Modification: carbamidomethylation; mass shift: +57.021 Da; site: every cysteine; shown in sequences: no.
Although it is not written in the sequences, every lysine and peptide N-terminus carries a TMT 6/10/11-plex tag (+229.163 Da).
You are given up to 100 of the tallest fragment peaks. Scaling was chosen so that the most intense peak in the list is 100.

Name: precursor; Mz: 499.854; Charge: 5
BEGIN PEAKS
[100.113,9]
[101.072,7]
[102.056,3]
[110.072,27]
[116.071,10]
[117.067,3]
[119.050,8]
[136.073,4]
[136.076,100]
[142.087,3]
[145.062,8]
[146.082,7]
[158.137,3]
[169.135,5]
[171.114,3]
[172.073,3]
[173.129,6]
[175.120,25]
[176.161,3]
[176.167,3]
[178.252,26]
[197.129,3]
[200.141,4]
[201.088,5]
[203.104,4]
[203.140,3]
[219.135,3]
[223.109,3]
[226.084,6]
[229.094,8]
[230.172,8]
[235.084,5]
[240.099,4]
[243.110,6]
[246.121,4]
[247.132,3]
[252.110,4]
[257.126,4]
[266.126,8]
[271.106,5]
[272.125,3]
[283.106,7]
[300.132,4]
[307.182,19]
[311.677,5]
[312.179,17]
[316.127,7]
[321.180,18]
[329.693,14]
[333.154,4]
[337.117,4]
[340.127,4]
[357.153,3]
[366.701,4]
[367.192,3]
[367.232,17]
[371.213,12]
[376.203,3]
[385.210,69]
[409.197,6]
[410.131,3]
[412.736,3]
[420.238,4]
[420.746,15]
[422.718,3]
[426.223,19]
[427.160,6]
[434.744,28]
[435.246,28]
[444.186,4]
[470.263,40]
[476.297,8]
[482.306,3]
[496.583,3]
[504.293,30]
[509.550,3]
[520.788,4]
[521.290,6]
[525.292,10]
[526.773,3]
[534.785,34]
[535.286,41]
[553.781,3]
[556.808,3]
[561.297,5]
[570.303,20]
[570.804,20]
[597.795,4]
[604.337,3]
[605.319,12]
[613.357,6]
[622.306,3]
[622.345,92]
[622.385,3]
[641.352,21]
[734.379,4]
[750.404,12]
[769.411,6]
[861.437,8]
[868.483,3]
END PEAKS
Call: HHHQVAEAYSGGNQQPVNHR
Probability: 99%
Alternatives: none
Chemical formula: C103[13C]4H160N37[15N]O32
Calculated mass: 2494.2165 Da
From protein: Flagellar protein FliT (Dhaf_4162, B8FTS8)
Protein's organism: Desulfitobacterium hafniense
Precursor neutral mass: 2494.234 Da
Peak annotations: 175.12 [y1]; 312.18 [y2]; 426.22 [y3]; 525.29 [y4]; 622.35 [y5]; 311.68 [y5²⁺]; 750.40 [y6]; 553.78 [y10²⁺]; 367.23 [b1]; 504.29 [b2]; 641.35 [b3]; 321.18 [b3²⁺]; 769.41 [b4]; 385.21 [b4²⁺]; 868.48 [b5]; 434.74 [b5²⁺]; 470.26 [b6²⁺]; 534.79 [b7²⁺]; 570.30 [b8²⁺]; 409.20 [y3-NH3]; 605.32 [y5-NH3]; 367.19 [y6-NH3²⁺]; 861.44 [y7-NH3]; 376.20 [b4-H2O²⁺]; 561.30 [b8-H2O²⁺]; 476.30 [a2]; 613.36 [a3]; 117.07 [int SG-CO]; 145.06 [int SG]; 169.14 [int PV-CO]; 171.11 [int VA]; 172.07 [int GN]; 197.13 [int PV]; 201.09 [int AE]; 229.09 [int GGN]; 243.11 [int NQ]; 252.11 [int NH]; 257.13 [int QQ]; 266.13 [int HQ]; 272.13 [int AEA]; 300.13 [int GNQ]; 316.13 [int SGGN]; 357.15 [int GGNQ]; 101.07 [imm(Q)]; 102.06 [imm(E)]; 110.07 [imm(H)]; 136.08 [imm(Y)]; 230.17 [whole tag]; 435.25 [b5²⁺ iso1]; 535.29 [b7²⁺ iso1]; 570.80 [b8²⁺ iso1]

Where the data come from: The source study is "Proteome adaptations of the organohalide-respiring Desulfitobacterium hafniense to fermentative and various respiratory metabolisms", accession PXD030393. Species sampled: Desulfitobacterium hafniense DCB-2. Sample details: strain: DCB-2; material: cells; extract: OFF-Gel peptide fraction; fraction: 10. Digest: trypsin. The instrument was Orbitrap Fusion Lumos, and the fragmentation method was HCD.